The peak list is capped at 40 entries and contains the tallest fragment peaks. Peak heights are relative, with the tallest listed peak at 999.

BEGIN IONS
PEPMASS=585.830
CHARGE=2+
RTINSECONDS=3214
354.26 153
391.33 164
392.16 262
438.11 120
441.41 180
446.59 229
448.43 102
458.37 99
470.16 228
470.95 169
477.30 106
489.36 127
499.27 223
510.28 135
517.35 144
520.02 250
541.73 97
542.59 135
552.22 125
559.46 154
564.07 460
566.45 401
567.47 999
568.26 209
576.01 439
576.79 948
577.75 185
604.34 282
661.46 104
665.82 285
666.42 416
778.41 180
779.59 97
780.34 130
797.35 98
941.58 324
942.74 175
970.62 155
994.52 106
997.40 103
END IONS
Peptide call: IDYIVGLESR[Label:13C(6)]
Conf.: 0.99
Alternative assignments: none in contention
Modified residues: a heavy SILAC label on R10
Elemental formula: C46[13C]6H85N13O17
Calculated mass: 1169.6388 Da
Intensity explained: 35%
Bond coverage: 4 of 9
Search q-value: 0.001
Peak assignments:
510.28  y4+
567.47  y5+
666.42  y6+
392.16  b3+
604.34  b5+
661.46  b6+
477.30  a4+
576.79  parent-H2O++

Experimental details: Sample organism: Saccharomyces cerevisiae. Recorded for this sample: run type: fraction series; material: mother cells; time: one synchronized cell cycle from virgin G1 cells; fraction: 2. The protein sample was treated with trypsin for digestion. Spectrometer: LTQ Orbitrap. Fragment tolerance: 0.5 m/z.